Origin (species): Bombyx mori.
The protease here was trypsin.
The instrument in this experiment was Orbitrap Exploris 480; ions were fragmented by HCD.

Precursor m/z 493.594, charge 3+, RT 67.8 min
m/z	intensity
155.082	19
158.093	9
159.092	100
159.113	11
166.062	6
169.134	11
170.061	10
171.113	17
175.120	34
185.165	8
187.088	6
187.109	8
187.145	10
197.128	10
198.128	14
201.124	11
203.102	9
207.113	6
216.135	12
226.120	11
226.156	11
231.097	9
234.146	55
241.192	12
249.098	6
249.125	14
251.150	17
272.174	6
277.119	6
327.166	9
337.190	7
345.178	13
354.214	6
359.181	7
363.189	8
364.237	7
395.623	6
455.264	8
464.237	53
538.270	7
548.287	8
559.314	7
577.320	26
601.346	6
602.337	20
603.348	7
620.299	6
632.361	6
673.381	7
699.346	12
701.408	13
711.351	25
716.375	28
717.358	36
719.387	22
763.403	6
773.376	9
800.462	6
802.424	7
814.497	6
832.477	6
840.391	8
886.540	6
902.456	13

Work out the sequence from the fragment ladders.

With m/z 493.594 and charge 3+, the precursor has a neutral mass of 1477.760 Da.

y series, read from the C-terminus, beginning at water plus a proton (19.018):
y2 234.146: +215.128 = perhaps K + S (order unknown)
y3 363.189: +129.043 = E
y4 464.237: +101.048 = T
y5 577.320: +113.083 = L/I
y6 763.403: +186.083 = W
MH+ - last y ion: 715.36 = a gap of unknown composition

Series: b; read from: N-terminus; start: a proton (1.007):
b2 226.156: +225.149 = perhaps K + P (order unknown)
b3 354.214: +128.058 = Q
b4 455.264: +101.050 = T
b5 602.337: +147.073 = F
b6 716.375: +114.038 = N
b7 902.456: +186.081 = W

From these steps alone: [225.149]QTFNWLTE[215.128]. L = Leu or Ile.

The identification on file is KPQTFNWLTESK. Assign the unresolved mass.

KP accounts for the 225.149 gap (calc. 225.148).
SK accounts for the 215.128 gap (calc. 215.127).
Whole peptide: calculated 1477.757 Da, measured 1477.760.

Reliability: 99%
Peak identities: 234.15 [y2]; 363.19 [y3]; 464.24 [y4]; 577.32 [y5]; 763.40 [y6]; 226.16 [b2]; 354.21 [b3]; 455.26 [b4]; 602.34 [b5]; 716.38 [b6]; 902.46 [b7]; 216.14 [y2-18]; 345.18 [y3-18]; 559.31 [y5-18]; 337.19 [b3-17]; 699.35 [b6-17]; 203.10 [int TE-28]; 226.12 [int PQ]; 231.10 [int TE]; 249.13 [int TF]; 327.17 [int PQT]; 159.09 [immonium W]